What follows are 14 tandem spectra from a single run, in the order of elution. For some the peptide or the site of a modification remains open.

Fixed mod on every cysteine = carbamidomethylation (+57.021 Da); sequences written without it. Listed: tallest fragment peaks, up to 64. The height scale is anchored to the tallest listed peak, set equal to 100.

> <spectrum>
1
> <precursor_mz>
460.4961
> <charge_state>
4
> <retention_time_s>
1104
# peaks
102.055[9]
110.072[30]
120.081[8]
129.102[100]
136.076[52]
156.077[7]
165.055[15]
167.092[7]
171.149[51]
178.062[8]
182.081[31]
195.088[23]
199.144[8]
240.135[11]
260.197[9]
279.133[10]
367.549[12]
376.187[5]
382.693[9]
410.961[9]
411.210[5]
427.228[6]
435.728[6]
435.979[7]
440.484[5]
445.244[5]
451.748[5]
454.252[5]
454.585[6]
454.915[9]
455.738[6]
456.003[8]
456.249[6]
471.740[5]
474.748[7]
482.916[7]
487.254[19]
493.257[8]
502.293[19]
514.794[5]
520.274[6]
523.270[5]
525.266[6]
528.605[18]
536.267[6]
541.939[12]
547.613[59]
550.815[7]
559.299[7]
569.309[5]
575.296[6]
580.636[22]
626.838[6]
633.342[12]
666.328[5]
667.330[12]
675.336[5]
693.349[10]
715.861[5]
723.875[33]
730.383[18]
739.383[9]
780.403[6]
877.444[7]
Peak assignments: [(182.081, "y(1) +Y"), (780.403, "y(6)"), (877.444, "y(7) +P"), (474.748, "y(8)^2+ +A"), (667.330, "y(11)^2+ +NRD"), (723.875, "y(12)^2+ +I"), (482.916, "y(12)^3+"), (528.605, "y(13)^3+ +H"), (547.613, "y(14)^3+ +G"), (410.961, "y(14)^4+"), (580.636, "y(15)^3+ +V"), (435.728, "y(15)^4+"), (199.144, "b(2) +VV"), (171.149, "a(2)"), (167.092, "internal-GH-CO"), (195.088, "internal-GH"), (102.055, "E immonium"), (110.072, "H immonium"), (136.076, "Y immonium"), (411.210, "y(14)^4+ isotope"), (435.979, "y(15)^4+ isotope")]
Suggested sequence: VVGHINRDAPGREQKY - 98%
Chemical formula: C79H127N27O24; Monoisotopic mass: 1837.9547 Da; Cleavages seen: 9 of 15; Protein match: Protein DOP1B (DOP1B, Q9Y3R5)

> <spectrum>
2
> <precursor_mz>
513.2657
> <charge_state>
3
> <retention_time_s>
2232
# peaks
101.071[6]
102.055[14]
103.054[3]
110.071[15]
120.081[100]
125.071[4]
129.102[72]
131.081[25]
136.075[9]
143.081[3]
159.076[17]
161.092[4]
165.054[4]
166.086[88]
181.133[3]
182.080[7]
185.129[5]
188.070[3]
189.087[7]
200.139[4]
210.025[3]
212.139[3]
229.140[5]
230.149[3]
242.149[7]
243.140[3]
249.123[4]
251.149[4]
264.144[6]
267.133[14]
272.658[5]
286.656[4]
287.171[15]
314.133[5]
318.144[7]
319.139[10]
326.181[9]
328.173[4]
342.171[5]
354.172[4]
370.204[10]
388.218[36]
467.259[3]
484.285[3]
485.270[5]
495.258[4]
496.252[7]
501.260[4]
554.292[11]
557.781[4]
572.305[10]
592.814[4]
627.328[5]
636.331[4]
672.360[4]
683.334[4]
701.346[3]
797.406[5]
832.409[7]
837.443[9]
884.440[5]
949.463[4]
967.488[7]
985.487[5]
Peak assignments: no ion series assigned
Suggested sequence: no peptide assigned

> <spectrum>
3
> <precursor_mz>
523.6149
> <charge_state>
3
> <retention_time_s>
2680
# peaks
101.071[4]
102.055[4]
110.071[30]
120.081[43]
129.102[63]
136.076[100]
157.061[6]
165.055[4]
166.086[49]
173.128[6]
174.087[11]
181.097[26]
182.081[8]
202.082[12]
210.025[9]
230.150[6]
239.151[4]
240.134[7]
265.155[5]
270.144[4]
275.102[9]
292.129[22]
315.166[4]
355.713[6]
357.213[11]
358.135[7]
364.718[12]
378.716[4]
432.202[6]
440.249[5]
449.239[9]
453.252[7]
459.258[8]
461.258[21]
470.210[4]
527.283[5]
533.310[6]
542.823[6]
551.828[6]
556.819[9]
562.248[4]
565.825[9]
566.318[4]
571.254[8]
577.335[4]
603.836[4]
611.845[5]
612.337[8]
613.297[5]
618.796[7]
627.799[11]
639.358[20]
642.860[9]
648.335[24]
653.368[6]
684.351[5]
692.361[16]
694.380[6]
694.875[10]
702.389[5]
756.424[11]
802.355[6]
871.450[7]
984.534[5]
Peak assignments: [(166.086, "y(1) +F"), (265.155, "y(2) +V"), (449.239, "y(4) +PS"), (577.335, "y(5) +K"), (692.361, "y(6) +D"), (461.258, "y(8)^2+ +TK"), (639.358, "y(11)^2+ +KLD"), (292.129, "b(2) +YQ"), (533.310, "b(4) +KL"), (648.335, "b(5) +D"), (694.380, "y(12)-H2O^2+"), (694.875, "y(12)-NH3^2+"), (275.102, "b(2)-NH3"), (230.150, "internal-TK"), (357.213, "internal-KLD"), (101.071, "Q immonium"), (120.081, "F immonium"), (136.076, "Y immonium")]
Suggested sequence: YQKLDTKDKPSVF - 99%
Chemical formula: C72H113N17O22; Monoisotopic mass: 1567.8246 Da; Cleavages seen: 8 of 12; Protein match: Inositol polyphosphate 5-phosphatase OCRL (OCRL, Q01968)

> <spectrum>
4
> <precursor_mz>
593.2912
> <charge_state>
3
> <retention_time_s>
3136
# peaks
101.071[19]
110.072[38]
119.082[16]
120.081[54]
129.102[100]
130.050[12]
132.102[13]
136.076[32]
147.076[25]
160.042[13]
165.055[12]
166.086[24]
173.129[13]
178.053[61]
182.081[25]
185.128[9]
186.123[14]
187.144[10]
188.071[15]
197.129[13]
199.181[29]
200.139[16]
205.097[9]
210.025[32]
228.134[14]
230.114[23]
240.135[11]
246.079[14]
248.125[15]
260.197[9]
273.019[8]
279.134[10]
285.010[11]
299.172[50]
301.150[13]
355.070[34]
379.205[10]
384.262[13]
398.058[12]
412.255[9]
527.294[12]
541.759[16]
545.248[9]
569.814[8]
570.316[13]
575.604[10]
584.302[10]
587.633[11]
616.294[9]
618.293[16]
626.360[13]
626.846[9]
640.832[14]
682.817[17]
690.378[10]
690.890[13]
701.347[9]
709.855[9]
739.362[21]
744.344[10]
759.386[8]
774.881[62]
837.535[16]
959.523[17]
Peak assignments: [(166.086, "y(1) +F"), (618.293, "y(10)^2+"), (682.817, "y(11)^2+ +E"), (739.362, "y(12)^2+ +L"), (774.881, "y(13)^2+ +A"), (230.114, "b(2) +TQ"), (301.150, "b(3) +A"), (101.071, "Q immonium"), (110.072, "H immonium"), (120.081, "F immonium")]
Suggested sequence: TQALESHAEGFRERF - 90%
Chemical formula: C77H116N24O25; Monoisotopic mass: 1776.8543 Da; Cleavages seen: 5 of 14; Protein match: Mannosyl-oligosaccharide glucosidase (MOGS, Q13724)

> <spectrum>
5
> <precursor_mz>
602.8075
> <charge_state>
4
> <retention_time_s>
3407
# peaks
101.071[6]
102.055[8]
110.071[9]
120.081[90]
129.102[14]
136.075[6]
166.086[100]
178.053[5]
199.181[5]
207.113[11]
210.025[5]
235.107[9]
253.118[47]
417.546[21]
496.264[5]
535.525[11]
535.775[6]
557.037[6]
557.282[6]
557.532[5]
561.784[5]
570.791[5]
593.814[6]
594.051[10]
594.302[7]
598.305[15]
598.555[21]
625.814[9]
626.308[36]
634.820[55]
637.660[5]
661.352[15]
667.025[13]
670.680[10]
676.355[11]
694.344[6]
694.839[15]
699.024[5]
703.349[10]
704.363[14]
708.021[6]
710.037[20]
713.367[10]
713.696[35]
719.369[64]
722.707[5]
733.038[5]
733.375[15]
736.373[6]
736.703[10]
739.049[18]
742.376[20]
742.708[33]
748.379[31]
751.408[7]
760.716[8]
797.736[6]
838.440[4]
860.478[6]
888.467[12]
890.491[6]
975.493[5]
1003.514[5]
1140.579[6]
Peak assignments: [(166.086, "y(1) +F"), (253.118, "y(2) +S"), (1003.514, "y(9)"), (1140.579, "y(10) +H"), (570.791, "y(10)^2+"), (699.024, "y(18)^3+"), (722.707, "y(19)^3+ +A"), (760.716, "y(20)^3+ +N"), (634.820, "b(11)^2+"), (703.349, "b(12)^2+ +H"), (676.355, "b(18)^3+"), (719.369, "b(19)^3+ +E"), (748.379, "b(20)^3+ +S"), (235.107, "y(2)-H2O"), (561.784, "y(10)-H2O^2+"), (625.814, "b(11)-H2O^2+"), (626.308, "b(11)-NH3^2+"), (694.344, "b(12)-H2O^2+"), (694.839, "b(12)-NH3^2+"), (101.071, "a(1)"), (598.305, "precursor-H2O^4+"), (598.555, "precursor-NH3^4+"), (102.055, "E immonium"), (110.071, "H immonium"), (120.081, "F immonium")]
Suggested sequence: QNAGDRLLREDHPARPTVESF - 90%
Chemical formula: C102H162N34O34; Monoisotopic mass: 2407.1993 Da; Cleavages seen: 8 of 20; Protein match: Plectin (PLEC, Q15149)

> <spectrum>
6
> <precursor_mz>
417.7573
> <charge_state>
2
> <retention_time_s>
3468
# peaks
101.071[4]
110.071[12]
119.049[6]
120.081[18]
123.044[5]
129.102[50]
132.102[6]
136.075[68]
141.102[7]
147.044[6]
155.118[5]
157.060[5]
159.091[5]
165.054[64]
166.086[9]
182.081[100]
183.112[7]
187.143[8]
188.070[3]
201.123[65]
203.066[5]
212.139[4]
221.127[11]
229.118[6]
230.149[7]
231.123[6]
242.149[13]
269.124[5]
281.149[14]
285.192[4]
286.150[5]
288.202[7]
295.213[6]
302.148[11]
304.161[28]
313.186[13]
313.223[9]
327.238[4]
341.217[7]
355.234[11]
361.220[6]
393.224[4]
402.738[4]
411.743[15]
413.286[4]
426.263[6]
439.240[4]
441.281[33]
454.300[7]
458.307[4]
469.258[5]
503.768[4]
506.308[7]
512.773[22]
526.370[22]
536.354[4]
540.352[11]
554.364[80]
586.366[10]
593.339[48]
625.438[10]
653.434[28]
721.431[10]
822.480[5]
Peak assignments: [(182.081, "y(1) +Y"), (281.149, "y(2) +V"), (313.223, "b(3) +KAL"), (441.281, "b(5) +GA"), (554.364, "b(6) +I"), (653.434, "b(7) +V"), (183.112, "b(2)-NH3"), (295.213, "b(3)-H2O"), (212.139, "b(5)-H2O^2+"), (536.354, "b(6)-H2O"), (413.286, "a(5)"), (526.370, "a(6)"), (625.438, "a(7)"), (242.149, "internal-ALG"), (313.186, "internal-ALGA"), (341.217, "internal-GAIV"), (355.234, "internal-LGAI"), (136.075, "Y immonium")]
Suggested sequence: KALGAIVY - 85% / anything else - 15%
Chemical formula: C40H67N9O10; Monoisotopic mass: 833.5011 Da; Cleavages seen: 4 of 7; Protein match: S-adenosylhomocysteine hydrolase-like protein 1 (AHCYL1, O43865)

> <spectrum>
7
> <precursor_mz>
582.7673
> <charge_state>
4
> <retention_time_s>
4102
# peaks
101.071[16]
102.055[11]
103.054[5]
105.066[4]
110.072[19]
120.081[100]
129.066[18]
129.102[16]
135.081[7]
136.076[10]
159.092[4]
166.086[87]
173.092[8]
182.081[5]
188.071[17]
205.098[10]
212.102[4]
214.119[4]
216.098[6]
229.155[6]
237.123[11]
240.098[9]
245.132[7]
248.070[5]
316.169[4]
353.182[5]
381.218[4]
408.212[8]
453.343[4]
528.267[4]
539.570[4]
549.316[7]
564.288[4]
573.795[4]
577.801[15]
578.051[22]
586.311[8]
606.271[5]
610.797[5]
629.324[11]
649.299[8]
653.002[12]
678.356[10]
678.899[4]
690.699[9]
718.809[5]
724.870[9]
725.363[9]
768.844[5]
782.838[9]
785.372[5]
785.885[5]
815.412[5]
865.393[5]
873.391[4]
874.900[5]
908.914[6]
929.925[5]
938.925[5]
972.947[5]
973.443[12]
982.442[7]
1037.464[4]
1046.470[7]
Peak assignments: [(166.086, "y(1) +F"), (237.123, "y(2) +A"), (129.066, "b(2) +GA"), (216.098, "b(3) +S"), (782.838, "b(14)^2+"), (1046.470, "b(19)^2+"), (929.925, "b(17)-NH3^2+"), (972.947, "b(18)-H2O^2+"), (973.443, "b(18)-NH3^2+"), (1037.464, "b(19)-H2O^2+"), (101.071, "a(2)"), (248.070, "internal-SC"), (528.267, "internal-PTLSE"), (102.055, "E immonium"), (110.072, "H immonium"), (120.081, "F immonium")]
Suggested sequence: GASCEDIARVCHAHPTLSEAF - 90%
Chemical formula: C97H150N30O33S2; Monoisotopic mass: 2327.0423 Da; Cleavages seen: 5 of 20; Protein match: Dihydrolipoyl dehydrogenase, mitochondrial (DLD, P09622)

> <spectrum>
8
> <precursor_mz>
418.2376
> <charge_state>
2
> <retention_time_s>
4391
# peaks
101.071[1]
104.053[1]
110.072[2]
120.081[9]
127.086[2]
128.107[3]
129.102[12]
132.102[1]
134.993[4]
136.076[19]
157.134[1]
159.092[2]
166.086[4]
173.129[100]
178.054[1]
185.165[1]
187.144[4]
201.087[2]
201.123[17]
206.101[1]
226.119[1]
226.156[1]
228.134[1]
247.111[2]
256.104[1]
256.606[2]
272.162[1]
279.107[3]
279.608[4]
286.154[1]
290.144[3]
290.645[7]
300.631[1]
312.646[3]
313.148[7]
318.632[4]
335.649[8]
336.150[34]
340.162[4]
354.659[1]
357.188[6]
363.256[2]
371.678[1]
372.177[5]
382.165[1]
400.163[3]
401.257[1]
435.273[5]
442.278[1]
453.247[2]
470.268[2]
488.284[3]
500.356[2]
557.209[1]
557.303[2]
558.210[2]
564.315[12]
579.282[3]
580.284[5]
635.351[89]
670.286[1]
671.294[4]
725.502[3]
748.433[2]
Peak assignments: [(166.086, "y(1) +F"), (435.273, "y(3) +RL"), (564.315, "y(4) +E"), (635.351, "y(5) +A"), (748.433, "y(6) +L"), (201.123, "b(2) +SL"), (272.162, "b(3) +A"), (557.303, "b(5) +ER"), (173.129, "a(2)"), (201.087, "internal-AE"), (286.154, "internal-ER"), (357.188, "internal-AER"), (120.081, "F immonium")]
Suggested sequence: SLAERLF - 95%
Chemical formula: C38H62N10O11; Monoisotopic mass: 834.4600 Da; Cleavages seen: 6 of 6; Protein match: N-acetylaspartate synthetase (NAT8L, Q8N9F0)

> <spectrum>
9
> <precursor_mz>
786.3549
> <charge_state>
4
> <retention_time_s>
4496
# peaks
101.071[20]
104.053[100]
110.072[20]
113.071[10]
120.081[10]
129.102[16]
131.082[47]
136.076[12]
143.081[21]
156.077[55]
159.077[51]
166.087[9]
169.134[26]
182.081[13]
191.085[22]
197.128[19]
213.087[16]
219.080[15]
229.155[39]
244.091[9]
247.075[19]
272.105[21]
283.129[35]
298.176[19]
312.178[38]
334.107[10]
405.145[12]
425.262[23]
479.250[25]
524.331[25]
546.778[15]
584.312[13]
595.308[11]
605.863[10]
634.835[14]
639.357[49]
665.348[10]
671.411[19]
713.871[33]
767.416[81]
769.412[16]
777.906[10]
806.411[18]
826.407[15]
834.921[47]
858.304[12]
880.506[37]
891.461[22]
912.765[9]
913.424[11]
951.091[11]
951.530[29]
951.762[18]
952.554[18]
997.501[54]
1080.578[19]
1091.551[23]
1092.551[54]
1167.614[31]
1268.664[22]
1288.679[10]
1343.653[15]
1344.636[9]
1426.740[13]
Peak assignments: no ion series assigned
Suggested sequence: no reliable match

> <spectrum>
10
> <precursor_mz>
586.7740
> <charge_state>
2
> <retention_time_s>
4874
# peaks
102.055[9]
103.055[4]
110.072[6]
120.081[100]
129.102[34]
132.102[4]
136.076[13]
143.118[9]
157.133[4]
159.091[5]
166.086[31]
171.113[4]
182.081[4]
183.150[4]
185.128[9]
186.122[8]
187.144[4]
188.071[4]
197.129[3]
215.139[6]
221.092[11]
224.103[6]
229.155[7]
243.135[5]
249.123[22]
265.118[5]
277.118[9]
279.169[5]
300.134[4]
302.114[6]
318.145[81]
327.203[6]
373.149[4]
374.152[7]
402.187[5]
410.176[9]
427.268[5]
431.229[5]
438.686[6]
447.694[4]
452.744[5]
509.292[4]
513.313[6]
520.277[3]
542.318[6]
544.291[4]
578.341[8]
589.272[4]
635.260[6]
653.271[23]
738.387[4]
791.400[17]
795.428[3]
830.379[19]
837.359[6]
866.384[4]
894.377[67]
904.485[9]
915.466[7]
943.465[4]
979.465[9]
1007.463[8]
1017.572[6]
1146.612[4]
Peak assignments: [(166.086, "y(1) +F"), (279.169, "y(2) +I"), (520.277, "y(5) +PSG"), (653.271, "b(5)"), (837.359, "b(7) +PS"), (894.377, "b(8) +G"), (447.694, "b(8)^2+"), (1007.463, "b(9) +I"), (589.272, "b(5)-CH4SO"), (635.260, "b(5)-H2O"), (410.176, "b(7)-H2O^2+"), (830.379, "b(8)-CH4SO"), (438.686, "b(8)-H2O^2+"), (943.465, "b(9)-CH4SO"), (866.384, "a(8)"), (979.465, "a(9)"), (120.081, "F immonium")]
Suggested sequence: M[Oxidation]RDFSPSGIF - 90%
Chemical formula: C52H77N13O16S; Monoisotopic mass: 1171.5332 Da; Cleavages seen: 4 of 9; Protein match: ATP synthase F(0) complex subunit f, mitochondrial (ATP5MF, P56134)

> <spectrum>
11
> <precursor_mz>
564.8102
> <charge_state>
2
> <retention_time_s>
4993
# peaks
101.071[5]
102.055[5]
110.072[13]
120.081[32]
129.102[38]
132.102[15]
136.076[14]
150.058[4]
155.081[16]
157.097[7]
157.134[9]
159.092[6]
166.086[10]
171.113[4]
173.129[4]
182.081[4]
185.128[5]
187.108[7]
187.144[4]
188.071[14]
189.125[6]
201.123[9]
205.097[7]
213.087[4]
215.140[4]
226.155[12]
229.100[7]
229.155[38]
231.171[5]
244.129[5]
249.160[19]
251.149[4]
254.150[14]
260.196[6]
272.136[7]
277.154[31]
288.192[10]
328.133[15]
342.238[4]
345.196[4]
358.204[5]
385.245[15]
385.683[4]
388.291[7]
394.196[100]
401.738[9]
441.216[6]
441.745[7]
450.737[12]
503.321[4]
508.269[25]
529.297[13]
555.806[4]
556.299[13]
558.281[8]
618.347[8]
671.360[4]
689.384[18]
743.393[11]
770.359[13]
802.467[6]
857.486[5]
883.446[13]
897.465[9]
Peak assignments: [(132.102, "y(1) +L"), (229.155, "y(2) +P"), (342.238, "y(3) +L"), (857.486, "y(7)"), (272.136, "b(2) +RD"), (394.196, "b(6)^2+"), (450.737, "b(7)^2+ +L"), (558.281, "b(4)-NH3"), (770.359, "b(6)-NH3"), (385.683, "b(6)-NH3^2+"), (883.446, "b(7)-NH3"), (555.806, "precursor-H2O^2+"), (556.299, "precursor-NH3^2+"), (120.081, "F immonium")]
Suggested sequence: RDRFPDLPL - 75% / anything else - 25%
Likely interfering peptide: DVKTDALPGVL (2+), giving y(2) 231.171, y(3) 288.192, y(4) 385.245, b(7) 743.393, b(9) 897.465

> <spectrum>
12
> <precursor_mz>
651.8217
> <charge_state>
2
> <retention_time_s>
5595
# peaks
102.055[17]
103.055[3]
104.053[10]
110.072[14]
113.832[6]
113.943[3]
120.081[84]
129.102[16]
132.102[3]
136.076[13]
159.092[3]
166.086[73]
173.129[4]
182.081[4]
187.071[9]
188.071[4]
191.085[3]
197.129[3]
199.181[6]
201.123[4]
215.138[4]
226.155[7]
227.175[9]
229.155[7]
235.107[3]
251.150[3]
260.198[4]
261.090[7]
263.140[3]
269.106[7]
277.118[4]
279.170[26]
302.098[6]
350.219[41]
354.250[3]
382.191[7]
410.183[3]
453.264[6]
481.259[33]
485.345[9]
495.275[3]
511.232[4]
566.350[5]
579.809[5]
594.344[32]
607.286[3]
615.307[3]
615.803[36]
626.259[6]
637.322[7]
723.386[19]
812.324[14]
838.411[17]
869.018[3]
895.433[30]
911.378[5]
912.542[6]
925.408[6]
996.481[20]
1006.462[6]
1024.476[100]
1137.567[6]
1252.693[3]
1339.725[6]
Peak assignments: [(166.086, "y(1) +F"), (279.170, "y(2) +I"), (350.219, "b(3) +VLH"), (481.259, "b(4) +M"), (594.344, "b(5) +I"), (723.386, "b(6) +E"), (838.411, "b(7) +D"), (895.433, "b(8) +G"), (1024.476, "b(9) +E"), (1137.567, "b(10) +I"), (1006.462, "b(9)-H2O"), (453.264, "a(4)"), (566.350, "a(5)"), (996.481, "a(9)"), (187.071, "internal-GE"), (251.150, "internal-LH"), (269.106, "internal-HM"), (302.098, "internal-EDG"), (382.191, "internal-LHM"), (495.275, "internal-LHMI"), (511.232, "internal-HMIE"), (102.055, "E immonium"), (104.053, "M immonium"), (110.072, "H immonium"), (120.081, "F immonium")]
Suggested sequence: VLHMIEDGEIF - 98%
Chemical formula: C59H91N13O18S; Monoisotopic mass: 1301.6326 Da; Cleavages seen: 8 of 10; Protein match: COP9 signalosome complex subunit 3 (COPS3, Q9UNS2)

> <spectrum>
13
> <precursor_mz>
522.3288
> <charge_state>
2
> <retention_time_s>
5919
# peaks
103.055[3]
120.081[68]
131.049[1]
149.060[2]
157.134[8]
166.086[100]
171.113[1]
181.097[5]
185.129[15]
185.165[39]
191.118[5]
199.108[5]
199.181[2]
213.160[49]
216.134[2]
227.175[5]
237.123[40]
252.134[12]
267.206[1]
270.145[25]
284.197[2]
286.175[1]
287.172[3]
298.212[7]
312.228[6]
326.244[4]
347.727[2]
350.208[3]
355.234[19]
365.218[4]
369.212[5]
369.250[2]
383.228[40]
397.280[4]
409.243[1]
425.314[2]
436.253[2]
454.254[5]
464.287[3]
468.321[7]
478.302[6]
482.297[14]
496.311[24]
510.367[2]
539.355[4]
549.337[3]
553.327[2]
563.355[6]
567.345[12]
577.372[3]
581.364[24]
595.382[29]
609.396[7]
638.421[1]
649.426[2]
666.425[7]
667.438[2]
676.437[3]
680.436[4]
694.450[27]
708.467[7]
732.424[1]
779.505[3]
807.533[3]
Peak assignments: [(166.086, "y(1) +F"), (237.123, "y(2) +A"), (350.208, "y(3) +L"), (732.424, "y(7)"), (213.160, "b(2) +LV"), (312.228, "b(3) +V"), (581.364, "b(6) +PTA"), (694.450, "b(7) +I"), (807.533, "b(8) +L"), (563.355, "b(6)-H2O"), (676.437, "b(7)-H2O"), (185.165, "a(2)"), (157.134, "internal-AI-CO"), (171.113, "internal-PT-CO"), (181.097, "internal-PT-H2O"), (185.129, "internal-AI"), (199.108, "internal-PT"), (199.181, "internal-IL-CO"), (227.175, "internal-IL"), (252.134, "internal-PTA-H2O"), (270.145, "internal-PTA"), (286.175, "internal-TAI"), (298.212, "internal-AIL"), (369.212, "internal-VPTA"), (369.250, "internal-AILA"), (383.228, "internal-PTAI"), (496.311, "internal-PTAIL"), (120.081, "F immonium")]
Suggested sequence: LVVPTAILAF - 95%
Chemical formula: C52H86N10O12; Monoisotopic mass: 1042.6427 Da; Cleavages seen: 6 of 9; Protein match: ER lumen protein-retaining receptor 1 (KDELR1, P24390)

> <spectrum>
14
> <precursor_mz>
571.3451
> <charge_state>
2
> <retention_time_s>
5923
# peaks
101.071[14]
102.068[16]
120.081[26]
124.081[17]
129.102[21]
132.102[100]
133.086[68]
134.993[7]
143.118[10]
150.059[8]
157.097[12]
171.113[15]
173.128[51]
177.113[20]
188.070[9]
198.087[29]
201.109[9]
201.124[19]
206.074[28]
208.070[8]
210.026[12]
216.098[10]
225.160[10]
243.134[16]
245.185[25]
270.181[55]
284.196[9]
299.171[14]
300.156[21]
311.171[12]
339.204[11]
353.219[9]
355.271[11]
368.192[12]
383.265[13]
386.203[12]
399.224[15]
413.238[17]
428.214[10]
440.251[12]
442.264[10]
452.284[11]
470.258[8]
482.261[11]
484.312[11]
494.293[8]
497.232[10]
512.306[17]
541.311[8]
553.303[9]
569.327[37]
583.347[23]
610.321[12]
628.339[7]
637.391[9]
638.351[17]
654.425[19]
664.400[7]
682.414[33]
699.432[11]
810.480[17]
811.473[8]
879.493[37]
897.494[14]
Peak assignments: [(132.102, "y(1) +L"), (245.185, "y(2) +I"), (157.097, "b(2) +VG"), (270.181, "b(3) +I"), (383.265, "b(4) +L"), (512.306, "b(5) +E"), (569.327, "b(6) +G"), (682.414, "b(7) +L"), (810.480, "b(8) +Q"), (897.494, "b(9) +S"), (442.264, "y(4)-H2O"), (494.293, "b(5)-H2O"), (664.400, "b(7)-H2O"), (879.493, "b(9)-H2O"), (129.102, "a(2)"), (355.271, "a(4)"), (484.312, "a(5)"), (284.196, "internal-GIL"), (299.171, "internal-GLQ"), (300.156, "internal-LEG"), (386.203, "internal-GLQS"), (413.238, "internal-GILE"), (428.214, "internal-EGLQ"), (101.071, "Q immonium")]
Suggested sequence: VGILEGLQSIL - 99%
Chemical formula: C52H92N12O16; Monoisotopic mass: 1140.6754 Da; Cleavages seen: 9 of 10; Protein match: Serine/threonine-protein kinase MRCK beta (CDC42BPB, Q9Y5S2)

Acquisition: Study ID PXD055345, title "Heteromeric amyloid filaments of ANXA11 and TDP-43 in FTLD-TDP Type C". Biological source: Homo sapiens. Sample details: material: prefrontal cortex, sarkosyl-insoluble filament extract; clinical group: FTLD-TDP type C; extract: sarkosyl-insoluble, chymotrypsin digest; fraction: 3. The digesting enzyme was chymotrypsin. Data were collected with HCD fragmentation on Q Exactive Plus.